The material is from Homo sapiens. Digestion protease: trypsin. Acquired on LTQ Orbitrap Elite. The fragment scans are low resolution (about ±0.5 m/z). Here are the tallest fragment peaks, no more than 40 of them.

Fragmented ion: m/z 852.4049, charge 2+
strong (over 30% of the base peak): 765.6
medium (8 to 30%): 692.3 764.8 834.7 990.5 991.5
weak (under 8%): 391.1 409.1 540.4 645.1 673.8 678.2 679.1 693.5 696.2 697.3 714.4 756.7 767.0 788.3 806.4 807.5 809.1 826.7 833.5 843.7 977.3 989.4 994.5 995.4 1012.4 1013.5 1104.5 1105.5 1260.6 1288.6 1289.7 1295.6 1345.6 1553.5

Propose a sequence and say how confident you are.
SSPSGPSNPSNPSVEEK[Label:2H(4)] [very strong, 99%]

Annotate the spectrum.
409.1 (y3); 673.8 (y13^2+); 692.3 (y6); 693.5 (y6 M+1); 696.2 (b8-H2O); 714.4 (b8); 765.6 (y15^2+); 788.3 (y7-H2O); 806.4 (y7); 809.1 (y16^2+); 990.5 (y9); 991.5 (y9 M+1); 994.5 (b11-H2O); 1012.4 (b11); 1013.5 (b11 M+1); 1104.5 (y10); 1105.5 (y10 M+1); 1288.6 (y12); 1289.7 (y12 M+1); 1295.6 (b14)

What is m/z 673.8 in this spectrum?
The ion at m/z 673.8 is y13^2+, corresponding to the last 13 residues (GPSNPSNPSVEEK), charge 2+.

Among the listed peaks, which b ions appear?
b8, b11 and b14.

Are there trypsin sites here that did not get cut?
No.